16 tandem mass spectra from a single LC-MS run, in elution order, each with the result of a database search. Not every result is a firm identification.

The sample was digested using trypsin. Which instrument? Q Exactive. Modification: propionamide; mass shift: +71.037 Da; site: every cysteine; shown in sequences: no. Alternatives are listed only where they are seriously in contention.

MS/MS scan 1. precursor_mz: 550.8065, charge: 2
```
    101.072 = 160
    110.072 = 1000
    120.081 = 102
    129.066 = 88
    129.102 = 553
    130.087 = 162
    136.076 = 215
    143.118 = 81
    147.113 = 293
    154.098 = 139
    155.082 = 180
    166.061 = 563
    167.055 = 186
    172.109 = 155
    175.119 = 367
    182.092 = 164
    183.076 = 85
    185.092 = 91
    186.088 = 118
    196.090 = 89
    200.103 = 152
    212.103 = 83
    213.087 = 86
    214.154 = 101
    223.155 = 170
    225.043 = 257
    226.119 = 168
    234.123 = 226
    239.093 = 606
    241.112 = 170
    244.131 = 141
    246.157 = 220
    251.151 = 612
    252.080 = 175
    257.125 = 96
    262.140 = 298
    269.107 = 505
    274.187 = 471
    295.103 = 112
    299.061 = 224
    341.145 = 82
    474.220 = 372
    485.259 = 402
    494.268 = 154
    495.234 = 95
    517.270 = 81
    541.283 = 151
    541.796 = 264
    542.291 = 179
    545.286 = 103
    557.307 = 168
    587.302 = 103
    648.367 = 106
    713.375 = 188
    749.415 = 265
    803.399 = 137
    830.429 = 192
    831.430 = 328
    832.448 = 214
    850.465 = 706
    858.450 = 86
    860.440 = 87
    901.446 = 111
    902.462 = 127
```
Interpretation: IHTTTISATR - 0.85
Formula: C46H81N15O16
Explained peaks: 110.072 [Imm-H] | 850.465 [y8] | 251.151 [b2] | 485.259 [y9-H2O^2+] | 175.119 [y1] | 749.415 [y7] | 541.796 [prec-H2O^2+] | 832.448 [y8-H2O] | 542.291 [prec-NH3^2+] | 223.155 [a2] | 494.268 [y9^2+] | 648.367 [y6]

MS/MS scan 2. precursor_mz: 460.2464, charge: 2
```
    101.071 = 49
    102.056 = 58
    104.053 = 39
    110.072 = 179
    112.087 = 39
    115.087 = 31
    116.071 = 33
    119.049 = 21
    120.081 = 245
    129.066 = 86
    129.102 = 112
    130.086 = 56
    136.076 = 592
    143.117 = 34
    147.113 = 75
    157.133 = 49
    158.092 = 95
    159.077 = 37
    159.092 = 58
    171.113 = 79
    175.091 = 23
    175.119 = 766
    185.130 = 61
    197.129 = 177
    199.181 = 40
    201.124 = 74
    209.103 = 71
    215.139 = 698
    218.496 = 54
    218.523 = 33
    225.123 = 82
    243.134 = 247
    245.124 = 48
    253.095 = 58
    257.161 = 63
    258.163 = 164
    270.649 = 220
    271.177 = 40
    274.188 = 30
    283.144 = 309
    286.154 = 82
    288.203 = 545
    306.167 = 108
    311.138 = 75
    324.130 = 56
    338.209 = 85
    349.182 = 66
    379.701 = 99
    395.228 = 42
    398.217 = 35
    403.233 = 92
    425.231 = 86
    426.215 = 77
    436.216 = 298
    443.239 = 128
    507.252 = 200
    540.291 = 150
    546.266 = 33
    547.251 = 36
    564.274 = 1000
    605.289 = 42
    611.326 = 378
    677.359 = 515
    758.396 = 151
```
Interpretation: ELLGASSSR - 0.98
Formula: C37H66N12O15
Explained peaks: 564.274 [y6] | 175.119 [y1] | 215.139 [a2] | 677.359 [y7] | 436.216 [y4] | 243.134 [b2] | 507.252 [y5] | 158.092 [y1-NH3] | 129.066 [internal-GA] | 338.209 [b3-H2O] | 225.123 [b2-H2O] | 171.113 [internal-LG] | 349.182 [y3] | 102.056 [a1] | 101.071 [internal-GA-CO] | 245.124 [y2-NH3] | 395.228 [b4-H2O] | 112.087 [Imm-R-NH3] | 159.077 [internal-AS] | 547.251 [y6-NH3] | 143.117 [internal-LG-CO] | 546.266 [y6-H2O]
Likely interfering peptide: YFAHDIR [z=2] - 288.203 [y2] | 311.138 [b2] | 403.233 [y3] | 540.291 [y4] | 611.326 [y5] | 758.396 [y6]

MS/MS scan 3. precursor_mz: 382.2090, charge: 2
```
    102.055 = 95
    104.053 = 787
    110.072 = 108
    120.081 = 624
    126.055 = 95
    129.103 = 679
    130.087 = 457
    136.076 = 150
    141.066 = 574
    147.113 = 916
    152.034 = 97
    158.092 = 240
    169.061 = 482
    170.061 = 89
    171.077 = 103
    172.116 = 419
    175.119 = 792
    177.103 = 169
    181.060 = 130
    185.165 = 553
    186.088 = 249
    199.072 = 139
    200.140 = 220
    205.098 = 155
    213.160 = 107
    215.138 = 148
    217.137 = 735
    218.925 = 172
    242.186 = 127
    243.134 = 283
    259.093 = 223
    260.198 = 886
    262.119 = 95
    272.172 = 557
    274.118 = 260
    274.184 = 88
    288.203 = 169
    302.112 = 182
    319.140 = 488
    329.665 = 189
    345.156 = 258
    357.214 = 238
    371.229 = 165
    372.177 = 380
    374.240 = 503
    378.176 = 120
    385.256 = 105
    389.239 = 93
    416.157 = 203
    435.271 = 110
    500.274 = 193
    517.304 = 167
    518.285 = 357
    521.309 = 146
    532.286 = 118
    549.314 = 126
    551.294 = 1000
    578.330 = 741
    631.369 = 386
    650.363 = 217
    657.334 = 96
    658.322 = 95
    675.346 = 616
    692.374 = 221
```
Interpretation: ANGFNLK - 0.98
Formula: C34H54N10O10
Explained peaks: 147.113 [y1] | 260.198 [y2] | 578.330 [y5] | 129.103 [y1-H2O] | 120.081 [Imm-F] | 675.346 [y6-NH3] | 374.240 [y3] | 319.140 [internal-NGF] | 169.061 [b2-NH3] | 130.087 [y1-NH3] | 186.088 [b2] | 158.092 [a2] | 357.214 [y3-NH3] | 692.374 [y6] | 521.309 [y4] | 242.186 [y2-H2O]

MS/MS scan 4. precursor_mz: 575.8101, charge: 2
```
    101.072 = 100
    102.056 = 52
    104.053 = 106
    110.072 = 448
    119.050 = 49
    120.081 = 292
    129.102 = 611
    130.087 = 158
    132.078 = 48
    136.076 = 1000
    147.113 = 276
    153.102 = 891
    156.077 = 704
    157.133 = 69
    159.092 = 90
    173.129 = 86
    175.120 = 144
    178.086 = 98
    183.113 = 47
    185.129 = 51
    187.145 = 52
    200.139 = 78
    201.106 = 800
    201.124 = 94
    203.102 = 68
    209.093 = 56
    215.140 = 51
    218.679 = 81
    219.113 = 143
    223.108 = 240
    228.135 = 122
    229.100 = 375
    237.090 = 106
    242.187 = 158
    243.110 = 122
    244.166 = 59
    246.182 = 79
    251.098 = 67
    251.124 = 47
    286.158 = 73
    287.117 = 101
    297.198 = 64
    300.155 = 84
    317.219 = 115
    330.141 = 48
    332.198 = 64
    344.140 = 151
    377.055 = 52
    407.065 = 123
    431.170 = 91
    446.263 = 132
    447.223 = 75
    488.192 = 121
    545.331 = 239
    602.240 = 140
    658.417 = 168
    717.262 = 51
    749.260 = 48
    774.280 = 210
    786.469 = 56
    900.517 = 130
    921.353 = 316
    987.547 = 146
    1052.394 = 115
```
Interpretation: none found

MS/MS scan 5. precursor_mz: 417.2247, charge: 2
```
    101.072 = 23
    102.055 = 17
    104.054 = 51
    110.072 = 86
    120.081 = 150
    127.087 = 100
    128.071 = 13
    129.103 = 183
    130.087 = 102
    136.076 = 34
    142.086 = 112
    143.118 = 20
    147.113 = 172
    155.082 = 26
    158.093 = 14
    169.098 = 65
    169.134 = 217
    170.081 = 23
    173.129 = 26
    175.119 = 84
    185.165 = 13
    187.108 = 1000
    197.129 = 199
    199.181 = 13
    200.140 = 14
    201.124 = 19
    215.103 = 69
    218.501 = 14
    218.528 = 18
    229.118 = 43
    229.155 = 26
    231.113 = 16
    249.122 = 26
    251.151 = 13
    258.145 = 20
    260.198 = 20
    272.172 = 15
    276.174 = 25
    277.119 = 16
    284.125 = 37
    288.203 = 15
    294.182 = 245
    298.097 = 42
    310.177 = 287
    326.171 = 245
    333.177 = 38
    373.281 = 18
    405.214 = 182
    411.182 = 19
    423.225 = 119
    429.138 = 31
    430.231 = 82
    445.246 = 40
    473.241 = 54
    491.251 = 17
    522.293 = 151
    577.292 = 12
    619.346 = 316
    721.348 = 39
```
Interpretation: DVPVEFK - 0.80
Explained peaks: 187.108 [a2] | 619.346 [y5] | 310.177 [y5^2+] | 326.171 [internal-PVE] | 294.182 [y2] | 169.134 [internal-VP-CO] | 197.129 [internal-VP] | 129.103 [y1-H2O] | 405.214 [y3-H2O] | 147.113 [y1] | 522.293 [y4] | 120.081 [Imm-F] | 423.225 [y3] | 130.087 [y1-NH3] | 215.103 [b2] | 473.241 [internal-PVEF] | 229.118 [internal-VE] | 249.122 [internal-EF-CO] | 201.124 [internal-VE-CO] | 102.055 [Imm-E] | 277.119 [internal-EF]

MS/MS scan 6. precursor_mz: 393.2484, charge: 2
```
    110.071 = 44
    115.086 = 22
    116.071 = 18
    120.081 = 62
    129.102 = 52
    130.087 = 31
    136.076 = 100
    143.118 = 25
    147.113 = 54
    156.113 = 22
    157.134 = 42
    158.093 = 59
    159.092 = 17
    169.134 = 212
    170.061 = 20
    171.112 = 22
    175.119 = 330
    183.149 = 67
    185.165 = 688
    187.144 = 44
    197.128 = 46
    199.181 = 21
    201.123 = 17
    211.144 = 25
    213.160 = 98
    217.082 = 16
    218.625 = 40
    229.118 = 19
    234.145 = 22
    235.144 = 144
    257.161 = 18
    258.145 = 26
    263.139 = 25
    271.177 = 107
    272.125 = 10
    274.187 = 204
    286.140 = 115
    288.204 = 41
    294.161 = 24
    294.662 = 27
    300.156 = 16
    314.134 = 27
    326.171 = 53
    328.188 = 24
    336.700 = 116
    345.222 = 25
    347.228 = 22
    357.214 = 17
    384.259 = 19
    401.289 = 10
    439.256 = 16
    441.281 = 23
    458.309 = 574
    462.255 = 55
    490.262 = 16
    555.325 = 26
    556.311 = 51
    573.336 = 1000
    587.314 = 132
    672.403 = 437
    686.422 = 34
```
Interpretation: IVDGLLR - 0.70; else IVDGLIR - 0.20
I/L variants: identical fragment masses.
Explained peaks, assuming the first: 573.336 [y5] | 185.165 [a2] | 458.309 [y4] | 672.403 [y6] | 175.119 [y1] | 286.140 [internal-DGL] | 271.177 [y2-NH3] | 213.160 [b2] | 158.093 [y1-NH3] | 556.311 [y5-NH3] | 288.204 [y2] | 555.325 [y5-H2O] | 143.118 [internal-GL-CO] | 328.188 [b3] | 441.281 [y4-NH3] | 171.112 [internal-GL] | 384.259 [y3-NH3] | 272.125 [internal-VDG] | 401.289 [y3]

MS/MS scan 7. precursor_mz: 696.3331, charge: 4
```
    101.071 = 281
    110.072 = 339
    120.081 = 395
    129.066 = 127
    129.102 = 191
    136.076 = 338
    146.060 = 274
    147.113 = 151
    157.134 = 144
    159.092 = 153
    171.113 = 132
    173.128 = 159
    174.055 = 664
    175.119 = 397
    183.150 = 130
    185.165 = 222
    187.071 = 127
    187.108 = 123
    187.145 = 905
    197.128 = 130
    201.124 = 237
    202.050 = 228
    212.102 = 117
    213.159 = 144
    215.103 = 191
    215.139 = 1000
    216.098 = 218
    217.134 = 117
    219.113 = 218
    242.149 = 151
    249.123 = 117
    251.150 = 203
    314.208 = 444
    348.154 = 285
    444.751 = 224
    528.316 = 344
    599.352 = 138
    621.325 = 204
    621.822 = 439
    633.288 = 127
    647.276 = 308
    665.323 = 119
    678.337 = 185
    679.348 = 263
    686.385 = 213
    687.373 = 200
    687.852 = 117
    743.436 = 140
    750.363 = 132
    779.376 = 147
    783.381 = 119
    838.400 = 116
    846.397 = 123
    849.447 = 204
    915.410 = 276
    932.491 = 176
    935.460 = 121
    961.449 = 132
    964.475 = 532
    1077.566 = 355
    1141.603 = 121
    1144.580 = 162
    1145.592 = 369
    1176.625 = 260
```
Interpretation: no peptide assigned

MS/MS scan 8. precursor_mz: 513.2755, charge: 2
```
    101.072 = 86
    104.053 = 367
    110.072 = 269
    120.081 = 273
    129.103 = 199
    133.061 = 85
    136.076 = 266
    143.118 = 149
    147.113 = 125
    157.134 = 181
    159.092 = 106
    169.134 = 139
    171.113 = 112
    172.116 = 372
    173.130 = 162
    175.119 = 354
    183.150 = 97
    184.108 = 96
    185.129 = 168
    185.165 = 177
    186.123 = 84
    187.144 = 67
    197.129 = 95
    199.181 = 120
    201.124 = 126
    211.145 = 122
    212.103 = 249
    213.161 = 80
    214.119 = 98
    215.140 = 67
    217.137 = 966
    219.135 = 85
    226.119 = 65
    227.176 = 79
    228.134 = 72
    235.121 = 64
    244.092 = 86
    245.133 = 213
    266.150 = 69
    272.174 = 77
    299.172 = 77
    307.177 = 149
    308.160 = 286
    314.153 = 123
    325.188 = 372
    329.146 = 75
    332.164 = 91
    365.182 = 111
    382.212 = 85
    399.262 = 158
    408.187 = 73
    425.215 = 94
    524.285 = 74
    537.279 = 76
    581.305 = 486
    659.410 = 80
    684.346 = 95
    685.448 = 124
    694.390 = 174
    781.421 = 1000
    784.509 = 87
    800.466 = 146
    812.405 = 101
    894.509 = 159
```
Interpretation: MLSVSGYIR - 0.50
Explained peaks: 781.421 [y7] | 217.137 [a2] | 104.053 [Imm-M] | 175.119 [y1] | 136.076 [Imm-Y] | 245.133 [b2] | 694.390 [y6] | 894.509 [y8] | 314.153 [b3-H2O] | 332.164 [b3] | 382.212 [y7-H2O^2+]

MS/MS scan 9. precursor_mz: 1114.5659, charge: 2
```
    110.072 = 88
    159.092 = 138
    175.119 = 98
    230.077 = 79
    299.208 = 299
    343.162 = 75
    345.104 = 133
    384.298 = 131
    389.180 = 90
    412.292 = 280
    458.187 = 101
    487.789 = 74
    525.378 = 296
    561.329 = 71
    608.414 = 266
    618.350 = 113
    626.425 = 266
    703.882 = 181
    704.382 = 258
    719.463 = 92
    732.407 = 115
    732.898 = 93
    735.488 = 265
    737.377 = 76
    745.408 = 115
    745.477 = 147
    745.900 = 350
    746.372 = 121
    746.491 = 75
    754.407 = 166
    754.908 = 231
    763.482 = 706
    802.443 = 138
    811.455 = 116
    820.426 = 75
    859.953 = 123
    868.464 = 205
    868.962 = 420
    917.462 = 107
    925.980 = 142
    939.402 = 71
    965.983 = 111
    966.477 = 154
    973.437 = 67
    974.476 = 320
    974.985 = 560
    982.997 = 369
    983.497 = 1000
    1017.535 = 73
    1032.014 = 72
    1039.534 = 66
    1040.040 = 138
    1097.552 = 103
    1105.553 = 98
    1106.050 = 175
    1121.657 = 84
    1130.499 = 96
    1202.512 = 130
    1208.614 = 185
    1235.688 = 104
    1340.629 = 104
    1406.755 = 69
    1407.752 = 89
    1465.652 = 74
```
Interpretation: not identified

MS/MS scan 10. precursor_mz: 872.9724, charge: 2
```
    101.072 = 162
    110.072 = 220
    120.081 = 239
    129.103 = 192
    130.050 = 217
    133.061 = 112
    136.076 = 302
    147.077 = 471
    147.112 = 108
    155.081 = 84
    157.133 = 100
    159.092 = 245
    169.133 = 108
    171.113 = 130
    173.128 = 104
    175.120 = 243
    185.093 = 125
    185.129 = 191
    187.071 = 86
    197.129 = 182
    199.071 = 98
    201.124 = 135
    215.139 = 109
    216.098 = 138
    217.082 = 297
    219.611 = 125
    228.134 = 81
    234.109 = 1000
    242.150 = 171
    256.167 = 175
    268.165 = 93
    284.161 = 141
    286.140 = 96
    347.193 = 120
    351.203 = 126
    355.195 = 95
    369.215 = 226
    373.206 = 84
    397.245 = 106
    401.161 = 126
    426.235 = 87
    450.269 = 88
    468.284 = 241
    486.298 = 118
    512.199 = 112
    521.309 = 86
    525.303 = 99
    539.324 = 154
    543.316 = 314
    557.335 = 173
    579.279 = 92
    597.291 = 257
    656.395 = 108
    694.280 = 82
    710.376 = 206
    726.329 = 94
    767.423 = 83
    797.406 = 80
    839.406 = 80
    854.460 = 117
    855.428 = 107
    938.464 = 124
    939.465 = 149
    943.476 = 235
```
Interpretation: unknown

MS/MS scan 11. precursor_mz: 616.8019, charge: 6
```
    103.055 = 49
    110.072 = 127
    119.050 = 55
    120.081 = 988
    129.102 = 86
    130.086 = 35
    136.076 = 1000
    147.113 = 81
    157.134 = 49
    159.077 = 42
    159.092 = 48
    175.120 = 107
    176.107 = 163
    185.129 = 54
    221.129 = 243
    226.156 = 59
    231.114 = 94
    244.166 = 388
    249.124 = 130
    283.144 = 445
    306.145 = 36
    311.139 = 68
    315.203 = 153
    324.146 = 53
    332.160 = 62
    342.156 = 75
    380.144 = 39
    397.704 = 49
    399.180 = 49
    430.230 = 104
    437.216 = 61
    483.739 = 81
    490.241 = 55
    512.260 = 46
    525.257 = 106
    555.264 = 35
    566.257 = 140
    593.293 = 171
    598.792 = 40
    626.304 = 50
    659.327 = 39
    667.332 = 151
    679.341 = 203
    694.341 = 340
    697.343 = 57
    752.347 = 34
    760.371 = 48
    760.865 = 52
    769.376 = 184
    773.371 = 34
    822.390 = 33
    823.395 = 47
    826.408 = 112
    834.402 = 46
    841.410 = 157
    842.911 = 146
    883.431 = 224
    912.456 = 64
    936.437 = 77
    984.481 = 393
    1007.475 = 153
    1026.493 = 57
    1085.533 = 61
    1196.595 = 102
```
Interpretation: not identified

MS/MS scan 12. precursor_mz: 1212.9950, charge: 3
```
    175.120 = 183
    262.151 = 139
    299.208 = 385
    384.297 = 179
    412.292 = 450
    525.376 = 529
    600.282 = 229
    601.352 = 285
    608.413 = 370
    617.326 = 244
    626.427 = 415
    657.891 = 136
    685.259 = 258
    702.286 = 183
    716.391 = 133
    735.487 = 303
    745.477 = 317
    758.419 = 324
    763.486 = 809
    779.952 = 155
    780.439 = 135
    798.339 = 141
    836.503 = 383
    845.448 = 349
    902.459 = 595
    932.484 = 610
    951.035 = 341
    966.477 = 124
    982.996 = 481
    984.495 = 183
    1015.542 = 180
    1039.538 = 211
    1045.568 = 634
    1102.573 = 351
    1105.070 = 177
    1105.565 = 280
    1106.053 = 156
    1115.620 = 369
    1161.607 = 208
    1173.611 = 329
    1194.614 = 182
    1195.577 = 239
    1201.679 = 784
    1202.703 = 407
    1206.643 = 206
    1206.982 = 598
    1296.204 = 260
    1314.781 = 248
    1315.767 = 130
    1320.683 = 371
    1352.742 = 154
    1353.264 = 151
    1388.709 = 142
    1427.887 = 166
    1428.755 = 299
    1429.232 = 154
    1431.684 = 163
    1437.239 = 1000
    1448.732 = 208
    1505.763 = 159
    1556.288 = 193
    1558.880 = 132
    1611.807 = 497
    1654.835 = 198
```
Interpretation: unknown

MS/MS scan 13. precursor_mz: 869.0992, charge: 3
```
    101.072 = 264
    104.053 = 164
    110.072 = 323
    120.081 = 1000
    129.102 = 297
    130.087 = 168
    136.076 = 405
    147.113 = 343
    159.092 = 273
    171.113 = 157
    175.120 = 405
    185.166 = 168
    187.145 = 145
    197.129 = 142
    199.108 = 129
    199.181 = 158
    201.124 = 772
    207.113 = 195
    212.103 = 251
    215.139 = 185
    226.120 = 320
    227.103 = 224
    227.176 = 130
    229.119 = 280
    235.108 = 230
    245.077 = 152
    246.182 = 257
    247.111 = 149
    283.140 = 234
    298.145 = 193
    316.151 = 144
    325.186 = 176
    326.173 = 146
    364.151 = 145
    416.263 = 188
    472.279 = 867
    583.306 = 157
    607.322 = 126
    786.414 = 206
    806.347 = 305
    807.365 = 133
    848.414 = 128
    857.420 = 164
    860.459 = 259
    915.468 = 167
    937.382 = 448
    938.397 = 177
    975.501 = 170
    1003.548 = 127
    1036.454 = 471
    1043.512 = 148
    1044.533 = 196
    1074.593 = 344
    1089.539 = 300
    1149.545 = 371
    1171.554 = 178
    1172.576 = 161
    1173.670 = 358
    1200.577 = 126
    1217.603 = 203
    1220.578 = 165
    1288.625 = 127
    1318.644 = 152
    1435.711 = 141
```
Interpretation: unknown

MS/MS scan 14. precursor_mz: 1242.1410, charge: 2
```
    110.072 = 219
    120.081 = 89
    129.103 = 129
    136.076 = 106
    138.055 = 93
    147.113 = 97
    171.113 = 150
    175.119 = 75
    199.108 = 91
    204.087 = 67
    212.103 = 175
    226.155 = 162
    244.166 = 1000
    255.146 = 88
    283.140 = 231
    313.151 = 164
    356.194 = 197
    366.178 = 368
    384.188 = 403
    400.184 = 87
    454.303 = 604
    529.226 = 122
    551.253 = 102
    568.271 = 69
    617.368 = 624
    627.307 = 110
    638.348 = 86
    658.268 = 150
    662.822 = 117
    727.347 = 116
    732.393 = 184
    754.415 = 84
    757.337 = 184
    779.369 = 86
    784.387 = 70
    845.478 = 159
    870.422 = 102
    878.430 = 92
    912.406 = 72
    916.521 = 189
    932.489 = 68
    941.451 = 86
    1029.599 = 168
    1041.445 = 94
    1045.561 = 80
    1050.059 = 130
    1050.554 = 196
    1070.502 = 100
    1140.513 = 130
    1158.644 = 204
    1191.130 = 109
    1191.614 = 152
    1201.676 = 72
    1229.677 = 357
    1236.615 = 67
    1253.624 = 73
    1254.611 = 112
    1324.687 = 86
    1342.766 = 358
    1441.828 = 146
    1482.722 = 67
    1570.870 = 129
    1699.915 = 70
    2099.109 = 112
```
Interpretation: no reliable match

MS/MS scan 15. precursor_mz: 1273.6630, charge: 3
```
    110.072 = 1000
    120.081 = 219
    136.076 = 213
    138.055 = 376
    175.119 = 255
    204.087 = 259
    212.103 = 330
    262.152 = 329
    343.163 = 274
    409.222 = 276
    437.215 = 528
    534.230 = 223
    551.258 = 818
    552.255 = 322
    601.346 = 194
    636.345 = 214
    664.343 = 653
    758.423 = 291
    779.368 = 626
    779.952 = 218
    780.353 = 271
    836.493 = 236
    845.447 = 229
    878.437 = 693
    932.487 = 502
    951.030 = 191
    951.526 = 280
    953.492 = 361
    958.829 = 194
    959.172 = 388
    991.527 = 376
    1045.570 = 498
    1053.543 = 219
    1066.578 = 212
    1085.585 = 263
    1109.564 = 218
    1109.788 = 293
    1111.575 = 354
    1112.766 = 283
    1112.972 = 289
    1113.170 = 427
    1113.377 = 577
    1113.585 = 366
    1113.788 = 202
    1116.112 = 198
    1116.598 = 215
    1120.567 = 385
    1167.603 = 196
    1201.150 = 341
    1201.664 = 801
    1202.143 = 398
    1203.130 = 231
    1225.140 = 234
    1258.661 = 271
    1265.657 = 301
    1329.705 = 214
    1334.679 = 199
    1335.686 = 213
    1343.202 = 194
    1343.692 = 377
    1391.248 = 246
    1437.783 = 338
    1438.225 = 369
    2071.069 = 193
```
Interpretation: unknown

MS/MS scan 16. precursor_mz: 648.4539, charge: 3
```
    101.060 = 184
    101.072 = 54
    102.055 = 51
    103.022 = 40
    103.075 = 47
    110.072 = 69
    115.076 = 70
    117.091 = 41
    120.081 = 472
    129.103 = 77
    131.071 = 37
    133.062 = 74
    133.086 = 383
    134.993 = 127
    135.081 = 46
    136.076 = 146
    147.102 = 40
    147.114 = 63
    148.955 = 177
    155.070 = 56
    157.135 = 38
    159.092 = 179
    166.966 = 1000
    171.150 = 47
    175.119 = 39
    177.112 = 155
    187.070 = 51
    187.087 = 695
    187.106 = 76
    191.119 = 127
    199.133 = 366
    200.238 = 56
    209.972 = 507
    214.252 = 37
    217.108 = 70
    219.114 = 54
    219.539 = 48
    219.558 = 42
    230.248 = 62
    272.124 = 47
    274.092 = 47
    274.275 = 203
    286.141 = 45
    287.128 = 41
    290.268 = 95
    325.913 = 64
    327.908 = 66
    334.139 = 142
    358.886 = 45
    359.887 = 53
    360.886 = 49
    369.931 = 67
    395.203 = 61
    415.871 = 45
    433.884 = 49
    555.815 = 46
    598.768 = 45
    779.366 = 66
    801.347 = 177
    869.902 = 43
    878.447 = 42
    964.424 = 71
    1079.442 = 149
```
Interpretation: no peptide assigned